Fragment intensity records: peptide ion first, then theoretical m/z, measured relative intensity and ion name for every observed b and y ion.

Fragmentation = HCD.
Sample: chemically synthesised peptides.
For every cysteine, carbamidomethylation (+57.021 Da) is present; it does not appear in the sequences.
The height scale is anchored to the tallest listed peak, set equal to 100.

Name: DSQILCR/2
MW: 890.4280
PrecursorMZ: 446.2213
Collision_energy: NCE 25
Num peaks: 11
175.119 8 y1
203.066 14 b2
331.125 27 b3
335.150 34 y2
345.192 7 y5^2+
388.708 4 y6^2+
444.209 10 b4
448.234 100 y3
557.293 1 b5
561.318 87 y4
689.376 22 y5

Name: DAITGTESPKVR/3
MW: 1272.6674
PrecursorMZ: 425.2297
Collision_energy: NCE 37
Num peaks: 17
175.119 48 y1
187.071 36 b2
250.171 15 y4^2+
274.187 11 y2
293.687 20 y5^2+
300.155 4 b3
358.208 6 y6^2+
402.282 10 y3
408.732 24 y7^2+
437.243 35 y8^2+
487.767 25 y9^2+
499.335 94 y4
586.367 100 y5
715.410 56 y6
816.457 22 y7
873.479 40 y8
974.527 15 y9

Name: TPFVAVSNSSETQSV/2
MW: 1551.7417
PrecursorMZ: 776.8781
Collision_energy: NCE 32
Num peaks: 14
118.086 38 y1
199.108 34 b2
205.118 78 y2
333.177 17 y3
346.176 68 b3
434.225 12 y4
445.245 76 b4
516.282 99 b5
615.350 100 b6
702.382 20 b7
816.425 22 b8
903.457 27 b9
990.489 18 b10
1119.532 13 b11

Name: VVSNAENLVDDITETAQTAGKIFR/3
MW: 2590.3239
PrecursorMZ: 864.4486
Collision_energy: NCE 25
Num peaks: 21
175.119 4 y1
199.144 44 b2
286.176 9 b3
400.219 4 b4
471.256 12 b5
600.299 4 b6
661.857 5 y12^2+
714.342 4 b7
775.912 7 y14^2+
827.426 10 b8
833.426 28 y15^2+
882.960 67 y16^2+
939.502 21 y17^2+
991.568 5 y9
996.523 49 y18^2+
1061.045 64 y19^2+
1092.616 5 y10
1096.563 37 y20^2+
1153.585 24 y21^2+
1197.101 100 y22^2+
1246.635 5 y23^2+

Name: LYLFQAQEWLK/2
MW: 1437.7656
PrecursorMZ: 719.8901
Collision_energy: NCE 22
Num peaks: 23
147.113 17 y1
260.197 12 y2
277.155 100 b2
390.239 52 b3
446.276 12 y3
451.740 3 y7^2+
525.274 8 y8^2+
537.307 12 b4
575.319 14 y4
581.816 41 y9^2+
663.348 14 y10^2+
665.366 13 b5
703.377 21 y5
736.403 9 b6
774.414 44 y6
864.461 4 b7
902.473 48 y7
993.504 5 b8
1049.542 69 y8
1162.625 56 y9
1179.583 6 b9
1292.667 6 b10
1325.689 2 y10

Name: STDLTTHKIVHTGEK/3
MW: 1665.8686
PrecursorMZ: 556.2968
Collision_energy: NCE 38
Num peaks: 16
147.113 100 y1
189.087 66 b2
304.114 34 b3
333.177 47 y3
434.225 71 y4
456.269 13 y8^2+
524.799 36 y9^2+
571.283 61 y5
575.322 28 y10^2+
625.846 29 y11^2+
670.352 57 y6
682.388 33 y12^2+
739.902 68 y13^2+
783.436 66 y7
911.531 59 y8
1048.590 26 y9

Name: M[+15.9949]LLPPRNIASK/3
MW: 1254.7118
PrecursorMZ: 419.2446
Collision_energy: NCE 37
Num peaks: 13
147.113 58 y1
234.145 52 y2
261.127 20 b2
305.182 11 y3
374.211 12 b3
393.235 22 y7^2+
418.266 2 y4
441.761 100 y8^2+
498.303 8 y9^2+
532.309 3 y5
688.410 3 y6
785.463 59 y7
882.516 22 y8